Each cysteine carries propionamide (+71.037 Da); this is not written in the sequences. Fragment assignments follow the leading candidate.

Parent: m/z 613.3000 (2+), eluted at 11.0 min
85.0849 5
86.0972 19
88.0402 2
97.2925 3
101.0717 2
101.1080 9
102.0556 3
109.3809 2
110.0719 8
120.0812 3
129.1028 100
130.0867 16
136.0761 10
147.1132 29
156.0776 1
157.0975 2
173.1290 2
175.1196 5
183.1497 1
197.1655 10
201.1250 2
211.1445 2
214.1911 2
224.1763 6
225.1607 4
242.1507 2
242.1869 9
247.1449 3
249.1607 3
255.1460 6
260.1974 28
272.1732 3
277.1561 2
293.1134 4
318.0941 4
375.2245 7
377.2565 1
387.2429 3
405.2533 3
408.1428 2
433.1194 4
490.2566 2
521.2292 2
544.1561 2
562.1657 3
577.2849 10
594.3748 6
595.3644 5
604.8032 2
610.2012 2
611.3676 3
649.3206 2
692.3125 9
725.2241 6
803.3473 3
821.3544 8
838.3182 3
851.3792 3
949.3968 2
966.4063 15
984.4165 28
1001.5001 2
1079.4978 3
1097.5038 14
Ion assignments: 86.0972 Imm-L/I | 88.0402 Imm-D | 101.1080 a1 | 102.0556 Imm-E | 129.1028 y1-H2O | 130.0867 y1-NH3 | 136.0761 Imm-Y | 147.1132 y1 | 214.1911 a2 | 224.1763 b2-H2O | 225.1607 b2-NH3 | 242.1869 b2 | 249.1607 internal-LY-CO | 260.1974 y2 | 277.1561 internal-LY | 293.1134 internal-YE | 318.0941 internal-DSD | 375.2245 y3 | 377.2565 a3 | 387.2429 b3-H2O | 405.2533 b3 | 408.1428 internal-YED | 433.1194 internal-DSDD | 490.2566 y4 | 521.2292 internal-LYED | 577.2849 y5 | 649.3206 b5 | 692.3125 y6 | 803.3473 y7-H2O | 821.3544 y7 | 851.3792 b7 | 966.4063 b8 | 984.4165 y8 | 1079.4978 b9 | 1097.5038 y9
Peptide: KLYEDSDDLK
Estimated confidence: 99%
Modified residues: none
Elemental formula: C53H84N12O21
Mass error: -1.6 ppm
Bond coverage: 9 of 9
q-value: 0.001
Protein: Spectrin alpha chain, erythrocytic 1 (SPTA1, P02549)
Location: 586-595
Protein's organism: Homo sapiens
Neutral mass: 1224.585 Da

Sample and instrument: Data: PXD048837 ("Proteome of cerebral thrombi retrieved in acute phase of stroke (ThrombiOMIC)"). The sample is from Homo sapiens. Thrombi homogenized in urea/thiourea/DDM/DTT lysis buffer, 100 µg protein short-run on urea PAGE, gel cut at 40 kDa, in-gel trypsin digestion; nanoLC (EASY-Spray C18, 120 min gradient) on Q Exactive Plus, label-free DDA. The sample: material: cerebral thrombus; clinical group: acute ischemic stroke with large vessel occlusion; treatment: mechanical thrombectomy; extract: gel portion 130-40 kDa, in-gel tryptic digest. Enzyme used for proteolysis: trypsin. The experiment used HCD for fragmentation.